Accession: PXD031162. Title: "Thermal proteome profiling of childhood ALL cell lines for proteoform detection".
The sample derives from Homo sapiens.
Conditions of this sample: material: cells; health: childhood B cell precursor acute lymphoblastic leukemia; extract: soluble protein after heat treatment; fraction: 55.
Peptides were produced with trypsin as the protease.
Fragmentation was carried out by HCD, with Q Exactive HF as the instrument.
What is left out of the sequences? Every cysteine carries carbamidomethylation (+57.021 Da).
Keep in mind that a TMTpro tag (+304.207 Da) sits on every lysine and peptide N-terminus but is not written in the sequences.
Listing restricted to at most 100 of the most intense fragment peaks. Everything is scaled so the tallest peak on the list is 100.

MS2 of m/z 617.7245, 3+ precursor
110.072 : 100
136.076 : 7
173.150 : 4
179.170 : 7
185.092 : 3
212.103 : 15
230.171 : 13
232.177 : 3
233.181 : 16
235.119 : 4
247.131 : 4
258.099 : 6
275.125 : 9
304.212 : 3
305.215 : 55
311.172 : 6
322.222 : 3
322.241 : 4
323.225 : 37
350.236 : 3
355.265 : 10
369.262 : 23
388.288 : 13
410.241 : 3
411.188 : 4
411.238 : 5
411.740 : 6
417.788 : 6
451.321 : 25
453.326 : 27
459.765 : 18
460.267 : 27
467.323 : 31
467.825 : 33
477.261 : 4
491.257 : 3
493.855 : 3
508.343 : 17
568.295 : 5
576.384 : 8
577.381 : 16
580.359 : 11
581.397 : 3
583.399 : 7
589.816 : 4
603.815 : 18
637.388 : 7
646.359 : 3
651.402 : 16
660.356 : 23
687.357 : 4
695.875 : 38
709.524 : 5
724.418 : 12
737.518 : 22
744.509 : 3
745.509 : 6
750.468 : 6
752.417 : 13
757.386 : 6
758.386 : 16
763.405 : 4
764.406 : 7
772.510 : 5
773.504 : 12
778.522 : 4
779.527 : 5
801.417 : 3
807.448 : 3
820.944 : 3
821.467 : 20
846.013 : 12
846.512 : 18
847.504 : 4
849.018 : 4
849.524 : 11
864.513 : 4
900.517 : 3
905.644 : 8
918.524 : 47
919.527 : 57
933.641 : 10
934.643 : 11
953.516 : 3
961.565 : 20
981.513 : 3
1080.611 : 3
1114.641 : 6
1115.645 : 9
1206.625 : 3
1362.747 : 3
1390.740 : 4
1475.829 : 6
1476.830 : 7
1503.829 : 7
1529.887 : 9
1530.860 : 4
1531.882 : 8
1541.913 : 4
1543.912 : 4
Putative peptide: KPVPPSEGK - very strong
Modifications: only the fixed ones; Theoretical neutral mass: 1850.1447 Da; Matched intensity: 32%; Bonds covered: 8 of 8; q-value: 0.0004; Measured neutral mass: 1850.152 Da; Order not shown by the fragments: none
Interpreted peaks:
451.321	y1
508.343	y2
637.388	y3
724.418	y4
821.467	y5
411.238	y5++
918.524	y6
459.765	y6++
1114.641	y8
737.518	b1
369.262	b1++
417.788	b2++
933.641	b3
467.323	b3++
900.517	y6-H2O
709.524	a1
905.644	a3
411.188	int. PPSE
305.215	tag ion
467.825	b3++ isotope
934.643	b3 isotope